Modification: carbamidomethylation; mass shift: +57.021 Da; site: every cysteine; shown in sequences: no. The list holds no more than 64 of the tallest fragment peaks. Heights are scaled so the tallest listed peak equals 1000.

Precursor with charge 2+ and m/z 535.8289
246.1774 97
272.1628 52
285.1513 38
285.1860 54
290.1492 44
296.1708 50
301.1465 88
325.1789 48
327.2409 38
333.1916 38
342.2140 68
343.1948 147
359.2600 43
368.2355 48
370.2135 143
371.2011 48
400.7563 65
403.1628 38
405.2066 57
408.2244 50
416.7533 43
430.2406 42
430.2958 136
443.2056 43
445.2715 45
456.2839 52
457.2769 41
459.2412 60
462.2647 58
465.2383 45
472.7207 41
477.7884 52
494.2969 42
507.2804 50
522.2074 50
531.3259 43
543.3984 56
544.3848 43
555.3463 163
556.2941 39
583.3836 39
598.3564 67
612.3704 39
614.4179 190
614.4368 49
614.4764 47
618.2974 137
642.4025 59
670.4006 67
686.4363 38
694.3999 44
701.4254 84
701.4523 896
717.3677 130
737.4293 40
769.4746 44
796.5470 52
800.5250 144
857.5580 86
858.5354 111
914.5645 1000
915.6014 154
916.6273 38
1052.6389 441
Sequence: GVGGVSALALVK [high]
Modified residues: none; Matched intensity: 48%; Bonds covered: 8 of 11; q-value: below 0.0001
Labelled peaks: y2 (246.1774) | internal-GGVS (301.1465) | a5 (342.2140) | internal-SALA (343.1948) | y3 (359.2600) | b5 (370.2135) | y4 (430.2958) | y6 (614.4179) | b9-H2O (694.3999) | y7 (701.4523) | y8 (800.5250) | y9 (857.5580) | y10 (914.5645)

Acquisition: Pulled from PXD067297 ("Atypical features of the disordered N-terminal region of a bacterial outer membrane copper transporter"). Organism of origin: Caulobacter vibrioides NA1000. Recorded for this sample: strain: NA1000; medium: PYE. Digestion was done with trypsin. Instrument of acquisition: timsTOF Pro.